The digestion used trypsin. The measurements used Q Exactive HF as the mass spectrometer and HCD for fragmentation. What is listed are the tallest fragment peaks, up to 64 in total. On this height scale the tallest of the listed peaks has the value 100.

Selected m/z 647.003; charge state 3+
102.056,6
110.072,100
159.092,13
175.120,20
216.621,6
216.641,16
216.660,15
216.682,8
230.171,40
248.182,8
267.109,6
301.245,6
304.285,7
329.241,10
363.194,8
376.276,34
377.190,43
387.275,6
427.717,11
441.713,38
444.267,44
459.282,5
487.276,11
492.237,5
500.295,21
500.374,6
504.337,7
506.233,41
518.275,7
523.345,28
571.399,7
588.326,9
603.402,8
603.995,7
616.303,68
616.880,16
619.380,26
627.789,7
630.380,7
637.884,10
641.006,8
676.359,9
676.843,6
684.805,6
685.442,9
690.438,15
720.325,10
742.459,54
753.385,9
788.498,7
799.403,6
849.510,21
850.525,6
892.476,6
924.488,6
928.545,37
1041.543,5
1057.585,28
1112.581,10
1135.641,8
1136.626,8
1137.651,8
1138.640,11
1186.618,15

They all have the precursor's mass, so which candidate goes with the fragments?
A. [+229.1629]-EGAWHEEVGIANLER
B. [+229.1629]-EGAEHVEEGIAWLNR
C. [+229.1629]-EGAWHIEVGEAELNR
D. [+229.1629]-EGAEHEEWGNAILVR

D, which is [+229.1629]-EGAEHEEWGNAILVR.

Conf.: almost certain, 99%
Peak labels:
102.056,imm(E)
110.072,imm(H)
159.092,imm(W)
175.120,y1
230.171,intact tag
267.109,internal EH
377.190,b5(2+)
387.275,y3
441.713,b6(2+)
459.282,a3
487.276,b3
506.233,b7(2+)
571.399,y5
616.303,b4
627.789,b9(2+)
641.006,p-18(3+)
684.805,b10(2+)
685.442,y6
720.325,b11(2+)
742.459,y7
753.385,b5
928.545,y8
1057.585,y9
1186.618,y10